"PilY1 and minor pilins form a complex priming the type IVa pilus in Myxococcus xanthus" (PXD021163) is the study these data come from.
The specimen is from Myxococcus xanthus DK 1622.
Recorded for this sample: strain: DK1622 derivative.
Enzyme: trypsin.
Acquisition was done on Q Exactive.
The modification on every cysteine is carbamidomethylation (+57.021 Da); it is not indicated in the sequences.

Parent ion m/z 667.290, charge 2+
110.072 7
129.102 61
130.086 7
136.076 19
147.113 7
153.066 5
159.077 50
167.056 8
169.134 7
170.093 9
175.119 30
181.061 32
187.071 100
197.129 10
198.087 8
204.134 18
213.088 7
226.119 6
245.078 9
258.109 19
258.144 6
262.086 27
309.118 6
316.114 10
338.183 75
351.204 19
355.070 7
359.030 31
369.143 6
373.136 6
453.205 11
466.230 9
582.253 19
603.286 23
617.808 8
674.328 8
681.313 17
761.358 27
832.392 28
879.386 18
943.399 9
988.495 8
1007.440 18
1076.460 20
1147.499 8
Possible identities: {"DAAN[Deamidated]EASAHDFGK": 0.99}
Modified residues: deamidation on N4 | Elemental formula: C55H80N16O23 | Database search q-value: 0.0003 | Residues the ladder does not order: D1-A2
Fragment annotation: 110.07 (imm. H) | 129.10 (y1-H2O) | 130.09 (y1-NH3) | 147.11 (y1) | 159.08 (a2) | 187.07 (b2) | 204.13 (y2) | 245.08 (int N[Deamidated]E) | 258.11 (b3) | 316.11 (int AN[Deamidated]E) | 351.20 (y3) | 373.14 (b4) | 466.23 (y4) | 603.29 (y5) | 674.33 (y6) | 761.36 (y7) | 832.39 (y8) | 1076.46 (y10) | 1147.50 (y11)